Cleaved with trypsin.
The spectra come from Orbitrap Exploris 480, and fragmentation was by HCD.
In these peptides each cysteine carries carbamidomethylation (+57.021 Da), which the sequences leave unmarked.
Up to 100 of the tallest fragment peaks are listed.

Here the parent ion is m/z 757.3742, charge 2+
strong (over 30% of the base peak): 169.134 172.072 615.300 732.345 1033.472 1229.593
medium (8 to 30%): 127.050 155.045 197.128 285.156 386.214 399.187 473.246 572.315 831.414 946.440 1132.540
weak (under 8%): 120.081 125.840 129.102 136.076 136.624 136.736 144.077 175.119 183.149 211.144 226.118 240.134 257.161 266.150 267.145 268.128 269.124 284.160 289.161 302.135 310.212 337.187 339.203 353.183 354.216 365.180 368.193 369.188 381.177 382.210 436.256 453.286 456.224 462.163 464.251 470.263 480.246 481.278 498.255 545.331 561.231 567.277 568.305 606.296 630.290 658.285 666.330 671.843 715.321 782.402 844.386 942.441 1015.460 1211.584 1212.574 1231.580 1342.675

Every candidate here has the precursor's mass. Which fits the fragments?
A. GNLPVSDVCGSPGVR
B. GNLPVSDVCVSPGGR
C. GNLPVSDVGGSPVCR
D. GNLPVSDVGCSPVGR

B - GNLPVSDVCVSPGGR.

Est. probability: 99%
Identified fragments: 1229.59 is y12 | 1033.47 is y10 | 172.07 is b2 | 615.30 is y12²⁺ | 169.13 is int PV-CO | 732.35 is y7 | 473.25 is y5 | 831.41 is y8 | 1132.54 is y11 | 386.21 is y4 | 946.44 is y9 | 197.13 is int PV | 399.19 is int PVSD | 155.05 is b2-NH3 | 285.16 is b3 | 572.32 is y6 | 284.16 is int PVS | 498.26 is int PVSDV | 671.84 is y13²⁺ | 257.16 is a3 | 606.30 is y12-H2O²⁺ | 369.19 is y4-NH3 | 382.21 is b4 | 365.18 is b4-NH3 | 211.14 is int LP | 658.29 is int PVSDVC | 175.12 is y1 | 1212.57 is y12-NH3 | 144.08 is a2 | 1211.58 is y12-H2O | 1015.46 is y10-H2O | 456.22 is y5-NH3 | 481.28 is b5 | 464.25 is b5-NH3 | 354.22 is a4 | 289.16 is y3 | 266.15 is int PVS-H2O | 183.15 is int LP-CO | 782.40 is b8 | 1342.68 is y13 | 302.14 is int VSD | 267.15 is b3-H2O | 268.13 is b3-NH3 | 310.21 is int LPV | 942.44 is b9 | 462.16 is int SDVC | 715.32 is y7-NH3 | 568.31 is b6